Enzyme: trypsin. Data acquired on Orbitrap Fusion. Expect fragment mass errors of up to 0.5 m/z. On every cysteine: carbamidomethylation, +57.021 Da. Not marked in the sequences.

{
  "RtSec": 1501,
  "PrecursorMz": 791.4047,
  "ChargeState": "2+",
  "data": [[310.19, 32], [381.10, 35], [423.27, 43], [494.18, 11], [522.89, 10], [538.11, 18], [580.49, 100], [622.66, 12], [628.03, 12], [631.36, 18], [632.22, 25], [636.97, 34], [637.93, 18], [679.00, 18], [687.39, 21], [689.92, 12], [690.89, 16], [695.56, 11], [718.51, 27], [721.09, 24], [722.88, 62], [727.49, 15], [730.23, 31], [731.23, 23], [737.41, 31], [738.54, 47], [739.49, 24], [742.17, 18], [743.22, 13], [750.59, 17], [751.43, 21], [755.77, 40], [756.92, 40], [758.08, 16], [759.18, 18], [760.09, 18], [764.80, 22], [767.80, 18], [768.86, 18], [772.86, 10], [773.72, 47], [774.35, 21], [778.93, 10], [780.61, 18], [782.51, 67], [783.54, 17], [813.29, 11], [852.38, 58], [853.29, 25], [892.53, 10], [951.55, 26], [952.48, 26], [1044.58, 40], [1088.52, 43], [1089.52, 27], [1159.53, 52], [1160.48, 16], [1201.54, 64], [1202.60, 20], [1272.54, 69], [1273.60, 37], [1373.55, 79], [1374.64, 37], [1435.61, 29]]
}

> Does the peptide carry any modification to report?
No.

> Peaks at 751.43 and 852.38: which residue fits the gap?
The gap equals 100.95 and corresponds to threonine (T), which has a residue mass of 101.05.

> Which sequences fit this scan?
HAGDLHVTNVDIYK (secure)

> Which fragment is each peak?
580.49 b11++, 1373.55 y12, 1272.54 b12, 782.51 precursor-H2O++, 1201.54 y10, 722.88 y13++, 852.38 y7, 1159.53 b11, 423.27 y3, 1088.52 y9, 1044.58 b10, 1374.64 y12 isotope, 1273.60 b12 isotope, 381.10 b4, 636.97 b12++ or y5, 310.19 y2, 730.23 b7, 1435.61 b13, 718.51 b13++, 1089.52 y9 isotope, 951.55 y8, 853.29 y7 isotope, 687.39 y12++, 751.43 y6, 1202.60 y10 isotope, 538.11 y4, 631.36 b6, 1160.48 b11 isotope, 494.18 b5, 813.29 b8-H2O, 522.89 b10++